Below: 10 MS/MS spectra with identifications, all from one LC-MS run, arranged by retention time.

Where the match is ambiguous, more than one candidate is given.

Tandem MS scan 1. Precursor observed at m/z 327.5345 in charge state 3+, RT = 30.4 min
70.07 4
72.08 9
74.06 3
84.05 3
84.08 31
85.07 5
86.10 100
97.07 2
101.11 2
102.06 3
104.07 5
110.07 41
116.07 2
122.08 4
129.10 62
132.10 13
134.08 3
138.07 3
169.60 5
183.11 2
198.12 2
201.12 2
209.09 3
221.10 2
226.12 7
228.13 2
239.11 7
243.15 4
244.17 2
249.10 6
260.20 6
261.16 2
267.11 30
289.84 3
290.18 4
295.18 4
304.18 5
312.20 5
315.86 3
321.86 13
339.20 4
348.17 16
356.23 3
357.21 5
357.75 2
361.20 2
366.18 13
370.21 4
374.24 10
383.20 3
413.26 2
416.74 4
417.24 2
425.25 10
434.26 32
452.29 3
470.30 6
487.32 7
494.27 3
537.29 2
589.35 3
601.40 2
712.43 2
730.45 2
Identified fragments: 132.10 = y(1) +L, 260.20 = y(2) +K, 374.24 = y(3) +N, 487.32 = y(4) +L, 244.17 = y(4)^2+, 357.75 = y(6)^2+ +VK, 267.11 = b(2) +HE, 366.18 = b(3) +V, 494.27 = b(4) +K, 304.18 = b(5)^2+ +L, 361.20 = b(6)^2+ +N, 425.25 = b(7)^2+ +K, 356.23 = y(3)-H2O, 357.21 = y(3)-NH3, 470.30 = y(4)-NH3, 413.26 = y(7)-H2O^2+, 249.10 = b(2)-H2O, 348.17 = b(3)-H2O, 589.35 = b(5)-H2O, 295.18 = b(5)-H2O^2+, 416.74 = b(7)-NH3^2+, 239.11 = a(2), 321.86 = precursor-NH3^3+, 228.13 = internal LN, 243.15 = internal NK, 72.08 = Imm-V, 84.05 = Imm-E-H2O, 84.08 = Imm-K-NH3, 86.10 = Imm-L/I, 101.11 = Imm-K, 102.06 = Imm-E, 110.07 = Imm-H
What it could be:
#1 HEVKLNKL (prob. 99%)
Molecular formula: C44H77N13O12
Bonds covered: 6 of 7
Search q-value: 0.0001
Species: Homo sapiens

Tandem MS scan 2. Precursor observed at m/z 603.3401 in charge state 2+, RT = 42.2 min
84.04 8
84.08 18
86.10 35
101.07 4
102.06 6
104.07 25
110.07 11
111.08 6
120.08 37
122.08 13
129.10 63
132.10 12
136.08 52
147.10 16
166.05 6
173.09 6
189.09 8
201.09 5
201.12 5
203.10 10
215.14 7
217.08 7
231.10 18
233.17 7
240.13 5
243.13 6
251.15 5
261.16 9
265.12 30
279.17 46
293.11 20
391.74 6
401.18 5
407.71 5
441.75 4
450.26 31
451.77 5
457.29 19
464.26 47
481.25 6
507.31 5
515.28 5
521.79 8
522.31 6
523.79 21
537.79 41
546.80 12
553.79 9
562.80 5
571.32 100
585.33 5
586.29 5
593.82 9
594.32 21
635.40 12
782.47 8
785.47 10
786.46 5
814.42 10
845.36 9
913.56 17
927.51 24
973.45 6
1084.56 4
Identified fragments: 132.10 = y(1) +L, 279.17 = y(2) +F, 785.47 = y(6), 913.56 = y(7) +K, 457.29 = y(7)^2+, 293.11 = b(2) +YE, 814.42 = b(6), 407.71 = b(6)^2+, 927.51 = b(7) +I, 464.26 = b(7)^2+, 537.79 = b(8)^2+ +F, 261.16 = y(2)-H2O, 265.12 = a(2), 251.15 = internal HI, 507.31 = internal KQHI, 84.04 = Imm-E-H2O, 84.08 = Imm-K-NH3, 86.10 = Imm-L/I, 101.07 = Imm-Q, 102.06 = Imm-E, 110.07 = Imm-H, 120.08 = Imm-F, 136.08 = Imm-Y
What it could be:
#1 YEKKQHIFL (prob. 99%)
Molecular formula: C58H88N14O14
Bonds covered: 5 of 8
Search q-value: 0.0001
Species: Homo sapiens

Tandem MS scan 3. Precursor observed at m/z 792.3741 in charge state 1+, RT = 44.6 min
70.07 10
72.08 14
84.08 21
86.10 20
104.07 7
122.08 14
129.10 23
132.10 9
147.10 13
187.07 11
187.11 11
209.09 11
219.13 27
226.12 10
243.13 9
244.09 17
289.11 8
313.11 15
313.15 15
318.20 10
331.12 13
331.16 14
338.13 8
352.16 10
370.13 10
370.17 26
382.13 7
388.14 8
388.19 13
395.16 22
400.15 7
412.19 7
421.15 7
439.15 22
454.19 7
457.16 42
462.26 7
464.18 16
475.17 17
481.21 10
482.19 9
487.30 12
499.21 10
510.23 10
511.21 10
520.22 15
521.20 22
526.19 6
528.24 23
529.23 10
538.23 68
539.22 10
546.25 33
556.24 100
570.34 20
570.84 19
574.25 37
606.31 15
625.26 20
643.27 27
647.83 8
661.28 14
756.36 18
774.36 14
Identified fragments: 132.10 = y(1) +L, 219.13 = y(2) +S, 318.20 = y(3) +V, 462.26 = y(5) +GS, 606.31 = y(7) +GS, 187.07 = b(2) +GE, 244.09 = b(3) +G, 331.12 = b(4) +S, 388.14 = b(5) +G, 475.17 = b(6) +S, 574.25 = b(7) +V, 661.28 = b(8) +S, 313.11 = b(4)-H2O, 370.13 = b(5)-H2O, 457.16 = b(6)-H2O, 556.24 = b(7)-H2O, 643.27 = b(8)-H2O, 546.25 = a(7), 774.36 = precursor-H2O, 289.11 = internal GSGS, 331.16 = internal SGSV, 72.08 = Imm-V, 86.10 = Imm-L/I
What it could be:
#1 GEGSGSVSL (prob. 99%)
Molecular formula: C31H53N9O15
Bonds covered: 7 of 8
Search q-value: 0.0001
Species: Homo sapiens

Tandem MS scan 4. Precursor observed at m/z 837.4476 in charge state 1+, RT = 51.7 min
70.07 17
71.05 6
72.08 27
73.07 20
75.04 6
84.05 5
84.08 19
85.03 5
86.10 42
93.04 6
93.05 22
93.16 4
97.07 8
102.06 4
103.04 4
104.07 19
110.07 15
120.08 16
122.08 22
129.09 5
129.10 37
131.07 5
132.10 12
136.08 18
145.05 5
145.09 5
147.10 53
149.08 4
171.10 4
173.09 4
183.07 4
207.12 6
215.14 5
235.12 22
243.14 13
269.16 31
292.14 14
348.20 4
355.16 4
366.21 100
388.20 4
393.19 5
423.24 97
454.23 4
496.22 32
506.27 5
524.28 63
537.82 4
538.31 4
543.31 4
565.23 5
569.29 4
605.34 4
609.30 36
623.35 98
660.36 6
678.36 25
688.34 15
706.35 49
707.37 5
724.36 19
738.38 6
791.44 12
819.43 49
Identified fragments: 132.10 = y(1) +L, 269.16 = y(2) +H, 366.21 = y(3) +P, 423.24 = y(4) +G, 524.28 = y(5) +T, 623.35 = y(6) +V, 738.38 = y(7) +D, 569.29 = b(6), 706.35 = b(7) +H, 348.20 = y(3)-H2O, 605.34 = y(6)-H2O, 454.23 = b(5)-H2O, 688.34 = b(7)-H2O, 678.36 = a(7), 819.43 = precursor-H2O, 207.12 = internal PH-CO, 235.12 = internal PH, 292.14 = internal GPH, 393.19 = internal TGPH, 70.07 = Imm-P, 72.08 = Imm-V, 86.10 = Imm-L/I, 110.07 = Imm-H
What it could be:
#1 VDVTGPHL (prob. 99%)
Molecular formula: C37H60N10O12
Bonds covered: 7 of 7
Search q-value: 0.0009
Species: Homo sapiens

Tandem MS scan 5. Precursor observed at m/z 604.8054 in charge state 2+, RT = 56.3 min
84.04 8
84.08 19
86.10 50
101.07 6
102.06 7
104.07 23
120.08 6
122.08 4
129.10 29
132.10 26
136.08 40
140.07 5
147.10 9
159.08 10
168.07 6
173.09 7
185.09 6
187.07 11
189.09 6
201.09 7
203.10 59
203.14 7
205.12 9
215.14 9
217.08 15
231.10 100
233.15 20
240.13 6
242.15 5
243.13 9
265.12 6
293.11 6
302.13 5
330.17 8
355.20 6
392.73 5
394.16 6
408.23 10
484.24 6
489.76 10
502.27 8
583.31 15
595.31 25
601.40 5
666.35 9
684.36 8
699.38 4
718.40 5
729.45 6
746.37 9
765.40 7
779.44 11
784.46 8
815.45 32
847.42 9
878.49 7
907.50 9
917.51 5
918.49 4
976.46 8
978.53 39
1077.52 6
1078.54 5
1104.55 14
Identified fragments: 132.10 = y(1) +L, 233.15 = y(2) +T, 718.40 = y(6), 815.45 = y(7) +P, 408.23 = y(7)^2+, 489.76 = y(8)^2+ +Y, 231.10 = b(2) +TE, 394.16 = b(3) +Y, 976.46 = b(8), 215.14 = y(2)-H2O, 203.10 = a(2), 265.12 = internal EY-CO, 293.11 = internal EY, 330.17 = internal EVT, 355.20 = internal PEK, 484.24 = internal PEKE, 583.31 = internal PEKEV, 684.36 = internal PEKEVT, 84.04 = Imm-E-H2O, 84.08 = Imm-K-NH3, 86.10 = Imm-L/I, 102.06 = Imm-E, 136.08 = Imm-Y
What it could be:
#1 TEYPEKEVTL (prob. 99%)
Molecular formula: C54H85N11O20
Bonds covered: 5 of 9
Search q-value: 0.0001
Species: Homo sapiens
Likely co-fragmented peptide: TEAQLRYGSAL (2+, m/z 604.82): 203.14 = y(2), 302.13 = b(3), 666.35 = y(6), 699.38 = b(6), 779.44 = y(7), 907.50 = y(8)

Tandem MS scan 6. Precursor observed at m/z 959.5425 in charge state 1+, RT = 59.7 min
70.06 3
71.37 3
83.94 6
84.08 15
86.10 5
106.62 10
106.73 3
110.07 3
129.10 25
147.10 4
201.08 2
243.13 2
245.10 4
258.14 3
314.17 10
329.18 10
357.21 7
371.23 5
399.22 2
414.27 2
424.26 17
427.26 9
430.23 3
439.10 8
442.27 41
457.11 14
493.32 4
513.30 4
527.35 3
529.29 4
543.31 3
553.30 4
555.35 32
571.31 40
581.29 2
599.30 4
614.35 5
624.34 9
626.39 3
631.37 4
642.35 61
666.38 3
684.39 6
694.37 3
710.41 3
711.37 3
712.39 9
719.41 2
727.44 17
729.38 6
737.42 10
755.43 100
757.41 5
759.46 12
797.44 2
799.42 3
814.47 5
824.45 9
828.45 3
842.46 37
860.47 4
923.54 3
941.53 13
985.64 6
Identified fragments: 631.37 = y(6), 759.46 = y(7) +K, 201.08 = b(2) +AE, 329.18 = b(3) +K, 442.27 = b(4) +L, 571.31 = b(5) +E, 642.35 = b(6) +A, 755.43 = b(7) +L, 842.46 = b(8) +S, 371.23 = y(4)-H2O, 424.26 = b(4)-H2O, 553.30 = b(5)-H2O, 624.34 = b(6)-H2O, 737.42 = b(7)-H2O, 824.45 = b(8)-H2O, 414.27 = a(4), 543.31 = a(5), 614.35 = a(6), 727.44 = a(7), 814.47 = a(8), 941.53 = precursor-H2O, 243.13 = internal LE, 258.14 = internal EK, 314.17 = internal LEA, 427.26 = internal LEAL, 84.08 = Imm-K-NH3, 86.10 = Imm-L/I
What it could be:
#1 AEKLEALSV (prob. 99%)
Molecular formula: C42H74N10O15
Bonds covered: 7 of 8
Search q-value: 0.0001
Species: Homo sapiens

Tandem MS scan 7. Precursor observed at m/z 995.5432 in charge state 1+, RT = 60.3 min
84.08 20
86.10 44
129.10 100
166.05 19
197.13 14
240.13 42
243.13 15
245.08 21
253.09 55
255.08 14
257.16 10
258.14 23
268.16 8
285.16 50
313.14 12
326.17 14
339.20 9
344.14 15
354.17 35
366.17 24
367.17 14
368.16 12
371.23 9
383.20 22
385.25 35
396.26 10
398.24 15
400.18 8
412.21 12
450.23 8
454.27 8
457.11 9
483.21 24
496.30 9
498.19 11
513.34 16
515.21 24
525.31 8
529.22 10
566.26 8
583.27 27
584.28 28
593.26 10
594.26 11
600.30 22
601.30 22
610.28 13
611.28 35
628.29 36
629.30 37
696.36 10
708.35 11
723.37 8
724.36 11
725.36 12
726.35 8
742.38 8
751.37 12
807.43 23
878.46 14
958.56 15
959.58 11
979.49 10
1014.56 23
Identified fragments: 385.25 = y(4), 513.34 = y(5) +K, 354.17 = b(3) +[Gln->pyro-Glu]-QEI, 483.21 = b(4) +E, 708.35 = b(6) +KP, 807.43 = b(7) +V, 878.46 = b(8) +A, 326.17 = a(3), 84.08 = Imm-K-NH3, 86.10 = Imm-L/I
What it could be:
#1 [Gln->pyro-Glu]-QEIEKPVAV (prob. 99%)
Molecular formula: C45H74N10O15
Bonds covered: 6 of 8
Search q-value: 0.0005
Species: Homo sapiens

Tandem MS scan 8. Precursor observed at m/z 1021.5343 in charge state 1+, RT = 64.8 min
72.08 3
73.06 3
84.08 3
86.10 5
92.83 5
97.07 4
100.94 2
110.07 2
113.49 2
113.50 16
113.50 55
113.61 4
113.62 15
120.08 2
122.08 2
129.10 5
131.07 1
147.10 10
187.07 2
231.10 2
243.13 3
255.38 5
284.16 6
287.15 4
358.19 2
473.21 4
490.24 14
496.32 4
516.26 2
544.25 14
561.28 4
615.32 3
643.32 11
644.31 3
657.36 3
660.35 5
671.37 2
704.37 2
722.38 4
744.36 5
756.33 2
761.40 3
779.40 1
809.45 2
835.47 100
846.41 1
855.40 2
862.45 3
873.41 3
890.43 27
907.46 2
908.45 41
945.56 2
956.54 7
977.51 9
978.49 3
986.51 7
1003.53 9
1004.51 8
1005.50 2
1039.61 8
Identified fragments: 835.47 = y(7), 187.07 = b(2) +GE, 490.24 = b(4) +FR, 561.28 = b(5) +A, 660.35 = b(6) +V, 761.40 = b(7) +T, 890.43 = b(8) +E, 243.13 = y(2)-H2O, 671.37 = y(6)-NH3, 473.21 = b(4)-NH3, 544.25 = b(5)-NH3, 643.32 = b(6)-NH3, 744.36 = b(7)-NH3, 873.41 = b(8)-NH3, 862.45 = a(8), 1003.53 = precursor-H2O, 1004.51 = precursor-NH3, 231.10 = internal TE, 72.08 = Imm-V, 86.10 = Imm-L/I, 120.08 = Imm-F
What it could be:
#1 GEFRAVTEL (prob. 99%)
Molecular formula: C45H72N12O15
Bonds covered: 6 of 8
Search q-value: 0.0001

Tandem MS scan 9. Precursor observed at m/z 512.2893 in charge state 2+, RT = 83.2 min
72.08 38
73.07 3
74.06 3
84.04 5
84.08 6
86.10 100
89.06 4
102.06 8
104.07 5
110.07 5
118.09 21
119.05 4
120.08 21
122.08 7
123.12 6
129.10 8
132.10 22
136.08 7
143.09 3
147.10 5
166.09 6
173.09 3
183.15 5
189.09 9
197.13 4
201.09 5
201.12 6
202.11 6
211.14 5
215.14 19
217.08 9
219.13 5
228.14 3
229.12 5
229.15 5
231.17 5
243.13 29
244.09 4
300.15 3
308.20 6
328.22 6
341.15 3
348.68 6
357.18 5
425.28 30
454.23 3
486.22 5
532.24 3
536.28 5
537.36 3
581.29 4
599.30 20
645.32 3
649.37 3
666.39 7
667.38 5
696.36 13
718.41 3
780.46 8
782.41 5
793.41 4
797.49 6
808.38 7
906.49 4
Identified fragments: 118.09 = y(1) +V, 231.17 = y(2) +L, 328.22 = y(3) +P, 425.28 = y(4) +P, 243.13 = b(2) +IE, 599.30 = b(5) +LNE, 696.36 = b(6) +P, 793.41 = b(7) +P, 906.49 = b(8) +L, 581.29 = b(5)-H2O, 215.14 = a(2), 183.15 = internal PL-CO, 211.14 = internal PL, 228.14 = internal LN, 244.09 = internal NE, 308.20 = internal PPL, 341.15 = internal NEP, 357.18 = internal ELN, 454.23 = internal LNEP, 486.22 = internal ELNE, 72.08 = Imm-V, 84.04 = Imm-E-H2O, 86.10 = Imm-L/I, 102.06 = Imm-E
What it could be:
#1 IELNEPPLV (prob. 99%)
Molecular formula: C47H78N10O15
Bonds covered: 5 of 8
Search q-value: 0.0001
Species: Homo sapiens

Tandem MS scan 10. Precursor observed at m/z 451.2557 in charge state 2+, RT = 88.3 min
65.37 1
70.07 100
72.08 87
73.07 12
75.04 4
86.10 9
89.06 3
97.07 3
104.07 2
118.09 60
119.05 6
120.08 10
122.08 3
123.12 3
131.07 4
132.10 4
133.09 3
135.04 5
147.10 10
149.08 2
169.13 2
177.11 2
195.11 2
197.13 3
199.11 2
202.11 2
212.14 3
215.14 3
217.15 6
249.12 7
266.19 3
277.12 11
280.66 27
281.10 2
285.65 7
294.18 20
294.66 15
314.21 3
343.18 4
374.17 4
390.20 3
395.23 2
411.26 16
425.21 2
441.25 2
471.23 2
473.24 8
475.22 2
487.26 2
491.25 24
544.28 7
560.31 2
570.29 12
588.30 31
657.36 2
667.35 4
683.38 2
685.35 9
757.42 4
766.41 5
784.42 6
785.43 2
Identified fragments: 118.09 = y(1) +V, 217.15 = y(2) +V, 314.21 = y(3) +P, 411.26 = y(4) +P, 277.12 = b(2) +FE, 390.20 = b(3) +I, 491.25 = b(4) +T, 588.30 = b(5) +P, 685.35 = b(6) +P, 784.42 = b(7) +V, 473.24 = b(4)-H2O, 570.29 = b(5)-H2O, 667.35 = b(6)-H2O, 766.41 = b(7)-H2O, 249.12 = a(2), 657.36 = a(6), 169.13 = internal PV-CO, 195.11 = internal PP, 197.13 = internal PV, 199.11 = internal TP, 215.14 = internal IT, 294.18 = internal PPV, 395.23 = internal TPPV, 70.07 = Imm-P, 72.08 = Imm-V, 86.10 = Imm-L/I, 120.08 = Imm-F
What it could be:
#1 FEITPPVV (prob. 99%)
Molecular formula: C44H68N8O12
Bonds covered: 6 of 7
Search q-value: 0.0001
Species: Homo sapiens

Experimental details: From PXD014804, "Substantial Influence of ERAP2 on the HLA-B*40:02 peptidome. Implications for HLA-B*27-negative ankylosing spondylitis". Sample: Homo sapiens. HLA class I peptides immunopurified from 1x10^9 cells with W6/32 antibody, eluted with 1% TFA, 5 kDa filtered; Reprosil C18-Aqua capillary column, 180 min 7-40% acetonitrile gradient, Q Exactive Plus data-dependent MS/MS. Take into account that no protease digestion was applied to these peptides. Ion dissociation was performed by HCD.